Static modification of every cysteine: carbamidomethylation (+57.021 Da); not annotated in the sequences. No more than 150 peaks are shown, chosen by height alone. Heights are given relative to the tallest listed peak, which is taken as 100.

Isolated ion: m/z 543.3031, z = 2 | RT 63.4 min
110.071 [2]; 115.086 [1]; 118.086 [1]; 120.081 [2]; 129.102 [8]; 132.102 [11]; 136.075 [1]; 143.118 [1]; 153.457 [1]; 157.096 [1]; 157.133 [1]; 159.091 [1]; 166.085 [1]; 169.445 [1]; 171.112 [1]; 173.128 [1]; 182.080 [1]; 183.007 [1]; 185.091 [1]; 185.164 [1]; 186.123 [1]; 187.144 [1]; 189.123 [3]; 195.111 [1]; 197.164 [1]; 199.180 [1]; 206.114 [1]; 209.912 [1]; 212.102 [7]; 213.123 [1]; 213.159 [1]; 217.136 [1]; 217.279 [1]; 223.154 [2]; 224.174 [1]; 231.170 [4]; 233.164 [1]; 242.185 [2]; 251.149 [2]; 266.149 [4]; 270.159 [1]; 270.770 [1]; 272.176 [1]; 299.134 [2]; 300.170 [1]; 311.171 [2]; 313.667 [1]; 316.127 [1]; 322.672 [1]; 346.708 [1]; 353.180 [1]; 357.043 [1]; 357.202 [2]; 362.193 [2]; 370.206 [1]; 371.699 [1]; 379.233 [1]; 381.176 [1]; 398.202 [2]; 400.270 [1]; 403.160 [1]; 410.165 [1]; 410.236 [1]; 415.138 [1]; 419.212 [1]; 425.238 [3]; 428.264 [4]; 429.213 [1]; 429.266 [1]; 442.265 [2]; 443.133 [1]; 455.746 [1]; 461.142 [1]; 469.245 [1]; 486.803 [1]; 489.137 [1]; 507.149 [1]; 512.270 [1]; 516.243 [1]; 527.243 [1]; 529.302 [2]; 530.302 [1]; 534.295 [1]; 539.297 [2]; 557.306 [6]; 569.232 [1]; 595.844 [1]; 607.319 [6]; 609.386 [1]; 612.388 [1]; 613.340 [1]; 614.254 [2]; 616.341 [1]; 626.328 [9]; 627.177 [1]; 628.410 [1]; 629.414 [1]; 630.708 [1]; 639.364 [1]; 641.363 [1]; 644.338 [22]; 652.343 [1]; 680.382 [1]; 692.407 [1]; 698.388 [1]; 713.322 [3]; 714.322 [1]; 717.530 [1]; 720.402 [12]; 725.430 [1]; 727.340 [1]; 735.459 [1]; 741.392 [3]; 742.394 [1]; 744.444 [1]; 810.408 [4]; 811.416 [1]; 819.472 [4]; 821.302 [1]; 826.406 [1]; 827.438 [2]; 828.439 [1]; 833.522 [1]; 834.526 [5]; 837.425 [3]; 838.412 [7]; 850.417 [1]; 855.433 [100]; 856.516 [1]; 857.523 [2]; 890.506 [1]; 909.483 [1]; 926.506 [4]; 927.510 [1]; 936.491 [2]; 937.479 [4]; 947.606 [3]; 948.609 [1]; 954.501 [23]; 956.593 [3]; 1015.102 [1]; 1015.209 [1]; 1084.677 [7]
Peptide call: KLWESPNVL - high
PTMs: none; Theoretical neutral mass: 1084.5917 Da; Precursor mass error: -0.0 ppm; Matched intensity: 66%; Bond coverage: 7 of 8; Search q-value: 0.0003; Protein: Intraflagellar transport protein 27 homolog (IFT27, Q9BW83); Location: 77-85; Residues whose order the peaks leave open: K1-L2
Explained peaks: y_1 (132.102); internal SP-CO (157.096); immonium W (159.091); internal SP (185.091); internal PN (212.102); y_2-H2O (213.159); b_2-H2O (224.174); y_2 (231.170); b_2 (242.185); internal LW-CO (272.176); internal SPN (299.134); internal LW (300.170); internal PNV (311.171); b_5-H2O²⁺ (313.667); internal WE (316.127); b_5²⁺ (322.672); b_6-H2O²⁺ (362.193); internal SPNV (398.202); a_3 (400.270); internal WES (403.160); b_7-H2O²⁺ (419.212); y_4-NH3 (425.238); b_3 (428.264); internal LWE (429.213); b_3 isotope (429.266); y_4 (442.265); b_8-NH3²⁺ (469.245); y_5-NH3 (512.270); internal LWES (516.243); y_5 (529.302); y_5 isotope (530.302); precursor-H2O²⁺ (534.295); b_4-H2O (539.297); b_4 (557.306); a_5 (616.341); b_5-H2O (626.328); b_5 (644.338); b_6 (741.392); b_6 isotope (742.394); y_7-H2O (826.406); a_7 (827.438); a_7 isotope (828.439); b_7-H2O (837.425); b_7-NH3 (838.412); b_7 (855.433); a_8 (926.506); a_8 isotope (927.510); b_8-H2O (936.491); b_8-NH3 (937.479); b_8 (954.501)

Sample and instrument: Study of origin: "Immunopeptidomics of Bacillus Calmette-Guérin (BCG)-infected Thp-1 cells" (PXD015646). The sample: organism: Homo sapiens infected with Mycobacterium bovis BCG; strain: THP-1; material: macrophage-like cells (PMA-differentiated); treatment: infection with BCG-GFP; extract: HLA class I-bound peptides (W6/32 immunoprecipitation); fraction: pooled odd HPLC fractions. Peptides analyzed as is, no protease digest. These spectra were measured on Orbitrap Fusion Lumos.